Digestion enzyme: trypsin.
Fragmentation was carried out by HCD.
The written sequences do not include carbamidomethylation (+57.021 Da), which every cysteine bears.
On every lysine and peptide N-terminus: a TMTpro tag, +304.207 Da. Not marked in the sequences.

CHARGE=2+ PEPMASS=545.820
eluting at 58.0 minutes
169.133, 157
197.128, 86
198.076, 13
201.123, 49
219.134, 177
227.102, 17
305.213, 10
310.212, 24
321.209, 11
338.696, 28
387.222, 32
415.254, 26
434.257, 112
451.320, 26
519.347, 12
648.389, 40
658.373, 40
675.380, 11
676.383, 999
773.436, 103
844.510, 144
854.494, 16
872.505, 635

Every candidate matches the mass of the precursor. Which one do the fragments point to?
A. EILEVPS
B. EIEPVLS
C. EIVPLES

EIEPVLS, listed as B. b and y ions with a match: 1 for A, 6 for B and 1 for C.

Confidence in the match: 95%
Annotated peaks: 169.133 (internal PV-28); 197.128 (internal PV); 201.123 (y2-18); 219.134 (y2); 227.102 (internal EP); 305.213 (intact tag); 310.212 (internal PVL); 415.254 (y4); 434.257 (b1); 519.347 (a2); 648.389 (a3); 658.373 (b3-18); 676.383 (b3); 773.436 (b4); 844.510 (a5); 854.494 (b5-18); 872.505 (b5)